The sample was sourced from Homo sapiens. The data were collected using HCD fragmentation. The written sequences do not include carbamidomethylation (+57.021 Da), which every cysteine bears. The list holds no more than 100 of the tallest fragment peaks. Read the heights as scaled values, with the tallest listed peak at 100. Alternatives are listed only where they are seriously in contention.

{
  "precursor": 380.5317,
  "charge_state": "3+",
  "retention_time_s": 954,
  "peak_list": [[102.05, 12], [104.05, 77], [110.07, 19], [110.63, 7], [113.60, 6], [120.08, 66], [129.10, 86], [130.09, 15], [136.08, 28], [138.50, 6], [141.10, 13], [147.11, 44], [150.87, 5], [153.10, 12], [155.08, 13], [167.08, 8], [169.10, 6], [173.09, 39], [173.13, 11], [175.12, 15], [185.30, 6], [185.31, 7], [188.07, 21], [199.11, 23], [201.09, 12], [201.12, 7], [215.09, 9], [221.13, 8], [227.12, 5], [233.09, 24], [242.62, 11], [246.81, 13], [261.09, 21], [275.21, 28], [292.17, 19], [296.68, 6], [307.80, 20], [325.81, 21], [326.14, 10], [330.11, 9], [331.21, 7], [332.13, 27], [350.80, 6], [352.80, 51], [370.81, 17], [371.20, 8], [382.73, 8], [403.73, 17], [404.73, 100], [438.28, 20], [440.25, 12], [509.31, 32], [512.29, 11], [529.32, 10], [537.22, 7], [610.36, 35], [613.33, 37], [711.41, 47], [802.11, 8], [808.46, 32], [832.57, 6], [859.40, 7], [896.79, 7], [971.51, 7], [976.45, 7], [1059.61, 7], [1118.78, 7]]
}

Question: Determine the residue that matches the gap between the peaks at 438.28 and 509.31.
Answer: The two peaks differ by 71.03; this matches alanine (A), residue mass 71.04.

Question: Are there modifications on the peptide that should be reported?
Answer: Modifications to report: none.

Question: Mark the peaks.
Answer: y1 +K = 147.11 | y2 +K = 275.21 | y3 +Y = 438.28 | y4 +A = 509.31 | y5 +T = 610.36 | y6 +T = 711.41 | y7 +P = 808.46 | y7 2+ = 404.73 | y8 2+ +A = 440.25 | b2 +ME = 261.09 | b3 +A = 332.13 | y1-H2O = 129.10 | y1-NH3 = 130.09 | y5-H2O 2+ = 296.68 | b9-NH3 = 976.45 | a2 = 233.09 | internal-AP-CO = 141.10 | internal-TA-H2O = 155.08 | internal-AP = 169.10 | internal-TA = 173.09 | internal-PT = 199.11 | internal-EA = 201.09 | internal-YK = 292.17 | E immonium = 102.05 | M immonium = 104.05 | Y immonium = 136.08

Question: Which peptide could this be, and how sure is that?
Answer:
#1 MEAPTTAYKK, 99%

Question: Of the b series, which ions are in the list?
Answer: b2 and b3.

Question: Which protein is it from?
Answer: Hematopoietic lineage cell-specific protein (HCLS1, P14317), residues 215 to 224.

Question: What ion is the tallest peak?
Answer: That peak, m/z 404.73, is y7 2+: the last 7 residues (PTTAYKK), charge 2+.